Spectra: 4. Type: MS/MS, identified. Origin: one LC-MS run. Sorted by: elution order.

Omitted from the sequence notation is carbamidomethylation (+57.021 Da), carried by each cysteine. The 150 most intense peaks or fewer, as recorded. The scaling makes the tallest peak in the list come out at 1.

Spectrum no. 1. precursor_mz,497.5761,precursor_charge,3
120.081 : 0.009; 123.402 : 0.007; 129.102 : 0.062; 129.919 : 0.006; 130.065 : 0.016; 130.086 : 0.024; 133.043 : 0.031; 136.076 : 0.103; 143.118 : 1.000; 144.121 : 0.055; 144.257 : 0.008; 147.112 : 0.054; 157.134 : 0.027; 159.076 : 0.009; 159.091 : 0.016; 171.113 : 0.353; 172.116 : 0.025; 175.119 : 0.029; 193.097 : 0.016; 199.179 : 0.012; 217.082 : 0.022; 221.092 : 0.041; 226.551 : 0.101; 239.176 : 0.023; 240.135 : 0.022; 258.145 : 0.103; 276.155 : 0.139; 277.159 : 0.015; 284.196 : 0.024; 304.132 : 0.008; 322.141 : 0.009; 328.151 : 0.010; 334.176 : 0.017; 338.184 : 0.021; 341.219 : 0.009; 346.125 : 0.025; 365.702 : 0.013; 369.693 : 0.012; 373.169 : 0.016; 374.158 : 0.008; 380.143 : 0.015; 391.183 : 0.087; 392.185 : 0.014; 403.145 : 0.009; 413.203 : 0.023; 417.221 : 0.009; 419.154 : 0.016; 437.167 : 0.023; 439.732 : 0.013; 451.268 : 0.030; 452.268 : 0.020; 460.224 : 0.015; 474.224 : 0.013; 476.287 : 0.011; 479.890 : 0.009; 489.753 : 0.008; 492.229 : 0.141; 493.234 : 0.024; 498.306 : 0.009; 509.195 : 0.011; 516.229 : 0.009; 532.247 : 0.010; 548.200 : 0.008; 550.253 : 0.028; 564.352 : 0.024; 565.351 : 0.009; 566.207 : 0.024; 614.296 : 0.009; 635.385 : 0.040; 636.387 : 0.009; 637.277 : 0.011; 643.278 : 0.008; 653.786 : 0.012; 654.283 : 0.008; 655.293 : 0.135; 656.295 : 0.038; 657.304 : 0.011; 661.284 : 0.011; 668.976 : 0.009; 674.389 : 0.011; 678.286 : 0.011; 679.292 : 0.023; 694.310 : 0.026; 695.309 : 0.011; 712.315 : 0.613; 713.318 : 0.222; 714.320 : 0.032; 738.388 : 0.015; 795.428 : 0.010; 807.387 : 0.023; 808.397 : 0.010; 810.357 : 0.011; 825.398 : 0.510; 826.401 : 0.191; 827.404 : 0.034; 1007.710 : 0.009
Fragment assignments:
- y1+ +R, 175.119
- y2+ +Y, 338.184
- y3+ +L, 451.268
- y4+ +L, 564.352
- y5+ +A, 635.385
- y6+ +C, 795.428
- b4-H2O+, 460.224
- b5-H2O++, 304.132
- a2+, 159.076
- immonium C(cam), 133.043
- immonium Y, 136.076
- y4+ iso1, 565.351
- y5+ iso1, 636.387
Top hit: EGKYM(ox)ACALLYR
How sure: probable
Likely interfering peptide: GILGYTDEK (2+), giving y1+ 147.112, b2+ 171.113, y2+ 276.155, b3+ 284.196, b4+ 341.219, y3+ 391.183, y4+ 492.229, y5+ 655.293, y6+ 712.315, y7+ 825.398

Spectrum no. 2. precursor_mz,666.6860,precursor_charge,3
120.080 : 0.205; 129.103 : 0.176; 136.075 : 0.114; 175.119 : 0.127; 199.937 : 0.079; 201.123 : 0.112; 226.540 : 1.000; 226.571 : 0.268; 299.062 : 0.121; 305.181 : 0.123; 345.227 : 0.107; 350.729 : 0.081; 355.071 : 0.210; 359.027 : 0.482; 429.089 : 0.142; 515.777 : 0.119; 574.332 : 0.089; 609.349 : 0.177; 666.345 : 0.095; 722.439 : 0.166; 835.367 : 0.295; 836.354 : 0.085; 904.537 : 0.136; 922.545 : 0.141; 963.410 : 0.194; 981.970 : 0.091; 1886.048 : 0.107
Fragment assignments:
- y1+ +R, 175.119
- y3+ +VA, 345.227
- y7+, 835.367
- y8+ +Q, 963.410
- b5+, 609.349
- b5++, 305.181
- b6+ +I, 722.439
- b8+ +LS, 922.545
- b8-H2O+, 904.537
Top hit: RPINQILSLQDMEDVAR
How sure: probable

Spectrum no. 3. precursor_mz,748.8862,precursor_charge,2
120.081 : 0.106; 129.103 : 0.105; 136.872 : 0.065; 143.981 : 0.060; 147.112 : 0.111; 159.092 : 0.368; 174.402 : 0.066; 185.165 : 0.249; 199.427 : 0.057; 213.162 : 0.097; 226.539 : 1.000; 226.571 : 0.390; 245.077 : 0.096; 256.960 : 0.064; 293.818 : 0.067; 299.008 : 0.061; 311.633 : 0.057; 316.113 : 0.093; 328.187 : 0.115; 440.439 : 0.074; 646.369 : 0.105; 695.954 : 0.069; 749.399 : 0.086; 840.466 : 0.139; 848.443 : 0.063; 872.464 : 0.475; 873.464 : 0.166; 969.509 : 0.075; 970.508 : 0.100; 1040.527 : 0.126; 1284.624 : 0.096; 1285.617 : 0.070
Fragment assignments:
- y1+ +K, 147.112
- y8+, 840.466
- y9+ +E, 969.509
- y10+ +A, 1040.527
- y12+ +DE, 1284.624
- b2+ +VL, 213.162
- b3+ +D, 328.187
- y1-H2O+, 129.103
- a2+, 185.165
- internal DEA, 316.113
- immonium F, 120.081
- y12+ iso1, 1285.617
Top hit: VLDEAEGFASAFLK
How sure: probable

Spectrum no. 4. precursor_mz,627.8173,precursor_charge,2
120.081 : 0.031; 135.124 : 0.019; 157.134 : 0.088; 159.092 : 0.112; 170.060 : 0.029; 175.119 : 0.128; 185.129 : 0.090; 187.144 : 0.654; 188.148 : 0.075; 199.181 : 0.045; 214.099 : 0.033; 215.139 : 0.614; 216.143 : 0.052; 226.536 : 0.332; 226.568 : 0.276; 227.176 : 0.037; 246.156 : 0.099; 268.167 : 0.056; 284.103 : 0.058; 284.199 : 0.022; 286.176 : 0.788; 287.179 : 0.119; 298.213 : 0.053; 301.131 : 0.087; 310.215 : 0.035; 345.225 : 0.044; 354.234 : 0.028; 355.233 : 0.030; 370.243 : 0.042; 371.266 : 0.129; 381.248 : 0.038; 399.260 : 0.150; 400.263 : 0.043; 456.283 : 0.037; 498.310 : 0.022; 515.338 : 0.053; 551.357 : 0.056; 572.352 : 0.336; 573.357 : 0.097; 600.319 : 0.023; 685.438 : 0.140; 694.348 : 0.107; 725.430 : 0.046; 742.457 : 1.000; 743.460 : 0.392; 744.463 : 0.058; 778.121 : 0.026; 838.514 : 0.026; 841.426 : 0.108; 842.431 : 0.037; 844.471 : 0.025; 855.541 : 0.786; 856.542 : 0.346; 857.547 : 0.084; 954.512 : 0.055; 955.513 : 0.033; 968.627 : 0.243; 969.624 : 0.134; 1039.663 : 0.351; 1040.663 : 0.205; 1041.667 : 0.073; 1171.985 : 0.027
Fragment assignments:
- y1+ +R, 175.119
- y2+ +A, 246.156
- y6+, 694.348
- y7+ +F, 841.426
- y8+ +L, 954.512
- b2+ +WN, 301.131
- b2-NH3+, 284.103
- immonium F, 120.081
- immonium W, 159.092
- y7+ iso1, 842.431
- y8+ iso1, 955.513
Top hit: WNLFGYIDAR
How sure: probable
Likely interfering peptide: TLAILGLGGIGLR (2+), giving b2+ 215.139, b3+ 286.176, y3+ 345.225, b4+ 399.260, y6+ 572.352, y7+ 685.438, y8+ 742.457, y9+ 855.541, y10+ 968.627, y11+ 1039.663

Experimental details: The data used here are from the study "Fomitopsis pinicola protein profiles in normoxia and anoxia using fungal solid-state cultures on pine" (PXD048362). Source species: Fomitopsis pinicola. The proteins had been digested by trypsin. Measured on Orbitrap Exploris 480.